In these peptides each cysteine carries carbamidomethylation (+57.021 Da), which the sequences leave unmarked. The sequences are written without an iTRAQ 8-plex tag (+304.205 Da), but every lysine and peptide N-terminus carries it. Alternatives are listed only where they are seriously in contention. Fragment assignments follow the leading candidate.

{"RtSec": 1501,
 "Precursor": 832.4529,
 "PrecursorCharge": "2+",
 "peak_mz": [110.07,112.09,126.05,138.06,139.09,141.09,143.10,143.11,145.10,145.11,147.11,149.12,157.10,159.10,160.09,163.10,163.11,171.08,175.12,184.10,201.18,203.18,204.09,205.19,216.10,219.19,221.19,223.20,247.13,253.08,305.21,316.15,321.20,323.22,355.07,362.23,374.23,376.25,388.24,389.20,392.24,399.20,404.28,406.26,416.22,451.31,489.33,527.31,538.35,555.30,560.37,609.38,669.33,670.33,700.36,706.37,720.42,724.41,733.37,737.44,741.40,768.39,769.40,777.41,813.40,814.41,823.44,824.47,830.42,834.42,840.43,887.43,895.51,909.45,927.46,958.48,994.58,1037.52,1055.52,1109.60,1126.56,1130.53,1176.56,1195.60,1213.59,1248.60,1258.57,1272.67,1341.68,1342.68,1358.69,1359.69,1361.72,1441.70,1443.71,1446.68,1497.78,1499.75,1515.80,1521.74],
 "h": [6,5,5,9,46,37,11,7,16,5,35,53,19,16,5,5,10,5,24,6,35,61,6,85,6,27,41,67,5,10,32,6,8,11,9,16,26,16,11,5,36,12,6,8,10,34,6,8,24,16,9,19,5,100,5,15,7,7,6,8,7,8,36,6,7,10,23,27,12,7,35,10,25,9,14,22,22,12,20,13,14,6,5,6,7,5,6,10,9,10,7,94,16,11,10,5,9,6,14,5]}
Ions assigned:
y1 +K: 451.31
y2 +S: 538.35
y3 +A: 609.38
y4 +Q: 737.44
y5 +S: 824.47
y6 +A: 895.51
y7 +V: 994.58
y8 +D: 1109.60
y9 +Y: 1272.67
b1 +S: 392.24
b2 +Y: 555.30
b3 +D: 670.33
b4 +V: 769.40
b5 +A: 840.43
b6 +S: 927.46
b7 +Q: 1055.52
b8 +A: 1126.56
b9 +S: 1213.59
y4-17: 720.42
b6-18: 909.45
b7-18: 1037.52
b9-18: 1195.60
a2: 527.31
a4: 741.40
prec-18(2+): 823.44
tag ion: 305.21
Top hit: SYDVASQASK [99%]
PTMs: only the fixed ones
Molecular formula: C58[13C]14H118N18[15N]2O24
Theoretical neutral mass: 1662.9038 Da
Error: -7.6 ppm
Bonds covered: 9 of 9
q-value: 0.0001
Protein: Xanthine dehydrogenase (C7M84_013571, A0A3R7NW33)
Residues: 620-629
Precursor neutral mass: 1662.891 Da
Peptide ends: one end was not made by the enzyme

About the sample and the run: The sample was prepared from Penaeus vannamei. The sample: material: hepatopancreas; treatment: white spot syndrome virus infection; time: 12 h post infection. The protease here was trypsin. Acquisition instrument: Q Exactive HF.